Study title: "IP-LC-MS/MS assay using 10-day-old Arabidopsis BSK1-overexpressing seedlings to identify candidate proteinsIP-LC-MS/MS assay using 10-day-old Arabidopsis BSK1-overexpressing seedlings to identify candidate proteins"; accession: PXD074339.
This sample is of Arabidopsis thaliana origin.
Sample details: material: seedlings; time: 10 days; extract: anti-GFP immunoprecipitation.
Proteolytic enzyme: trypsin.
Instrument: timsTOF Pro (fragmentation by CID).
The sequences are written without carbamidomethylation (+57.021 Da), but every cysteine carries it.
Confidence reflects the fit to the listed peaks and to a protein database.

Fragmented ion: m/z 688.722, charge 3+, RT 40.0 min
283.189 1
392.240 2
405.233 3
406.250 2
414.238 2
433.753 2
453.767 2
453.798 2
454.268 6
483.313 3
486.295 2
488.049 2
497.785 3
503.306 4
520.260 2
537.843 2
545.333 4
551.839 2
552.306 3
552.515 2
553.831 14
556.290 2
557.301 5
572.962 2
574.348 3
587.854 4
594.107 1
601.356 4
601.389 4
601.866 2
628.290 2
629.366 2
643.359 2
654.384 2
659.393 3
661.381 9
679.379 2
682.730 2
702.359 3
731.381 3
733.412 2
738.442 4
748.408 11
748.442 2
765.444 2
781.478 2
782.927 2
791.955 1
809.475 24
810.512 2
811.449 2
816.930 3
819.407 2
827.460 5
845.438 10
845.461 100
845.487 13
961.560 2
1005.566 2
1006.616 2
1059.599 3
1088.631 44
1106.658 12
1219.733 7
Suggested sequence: INVRPGTAPVTIPSSATLNR
Estimated probability: 0.90
Alternative assignments: none close
Modifications: none; Share of listed intensity explained: 71%; Backbone bonds with an ion: 11 of 19; Neutral mass: 2063.144 Da
Assigned peaks: 503.306 (y4), 574.348 (y5), 661.381 (y6), 748.408 (y7), 845.461 (y8), 1059.599 (y10), 483.313 (b4), 738.442 (b7), 809.475 (b8), 405.233 (b8++), 453.767 (b9++), 1106.658 (b11), 553.831 (b11++), 1219.733 (b12), 557.301 (y5-NH3), 643.359 (y6-H2O), 731.381 (y7-NH3), 827.460 (y8-H2O), 782.927 (y16-NH3++), 1088.631 (b11-H2O), 601.356 (b12-H2O++), 601.866 (b12-NH3++), 781.478 (a8), 682.730 (precursor-H2O+++)